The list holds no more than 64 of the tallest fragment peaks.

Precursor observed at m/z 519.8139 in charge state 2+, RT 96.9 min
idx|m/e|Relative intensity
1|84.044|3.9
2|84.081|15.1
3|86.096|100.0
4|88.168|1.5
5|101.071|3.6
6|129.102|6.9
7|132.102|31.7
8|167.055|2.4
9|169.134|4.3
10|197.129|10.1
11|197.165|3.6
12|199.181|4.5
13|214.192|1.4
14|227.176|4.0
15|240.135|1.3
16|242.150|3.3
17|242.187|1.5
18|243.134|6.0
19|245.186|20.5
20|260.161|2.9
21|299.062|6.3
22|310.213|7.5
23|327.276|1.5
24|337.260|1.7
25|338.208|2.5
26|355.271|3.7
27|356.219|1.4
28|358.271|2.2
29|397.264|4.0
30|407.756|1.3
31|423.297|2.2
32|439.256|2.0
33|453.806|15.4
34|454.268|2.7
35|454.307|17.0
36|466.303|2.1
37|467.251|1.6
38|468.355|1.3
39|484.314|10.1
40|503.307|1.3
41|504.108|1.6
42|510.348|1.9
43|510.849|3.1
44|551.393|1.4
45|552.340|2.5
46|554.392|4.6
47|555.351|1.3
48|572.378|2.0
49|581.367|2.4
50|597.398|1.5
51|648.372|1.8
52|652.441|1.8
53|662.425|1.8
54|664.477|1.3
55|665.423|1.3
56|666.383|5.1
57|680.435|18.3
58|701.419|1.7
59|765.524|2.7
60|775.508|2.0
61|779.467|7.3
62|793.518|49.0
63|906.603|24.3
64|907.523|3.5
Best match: (-17.03)-QILEKAIQL (99%)
Modified residues: cyclisation to pyroglutamate on the N-terminus | Calculated monoisotopic mass: 1037.6121 Da | Precursor mass error: +1.1 ppm | Share of listed intensity explained: 49% | Cleavages seen: 6 of 8 | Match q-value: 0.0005 | From protein: COP9 signalosome complex subunit 4 (COPS4, Q9BT78) | Protein positions: 28-36 | Order not shown by the fragments: Q1-I2, K5-A6
Peak assignments: {"86.096": "L/I immonium", "132.102": "y1", "84.081": "K-NH3 immonium", "197.129": "a2", "310.213": "a3", "779.467": "b7", "243.134": "y2-NH3", "666.383": "b6", "199.181": "internal IL-CO", "227.176": "internal IL", "84.044": "a1", "101.071": "Q immonium", "907.523": "b8", "242.150": "y2-H2O", "260.161": "y2", "454.268": "b8(2+)", "338.208": "b3", "439.256": "a4", "572.378": "y5", "648.372": "b6-H2O", "701.419": "y6", "467.251": "b4", "356.219": "y3-NH3", "407.756": "y7(2+)", "555.351": "y5-NH3"}
Likely interfering peptide: KLLEPVLLL (2+, m/z 519.35): b2 242.187, y2 245.186, b3 355.271, y3 358.271, b4 484.314, y5 554.392, b5 581.367, b6 680.435, b7 793.518, b8 906.603

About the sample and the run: The sample was taken from Homo sapiens. The analysis was done without digesting the sample with a protease. The peptide ions were fragmented by HCD; the mass spectrometer was Orbitrap Fusion.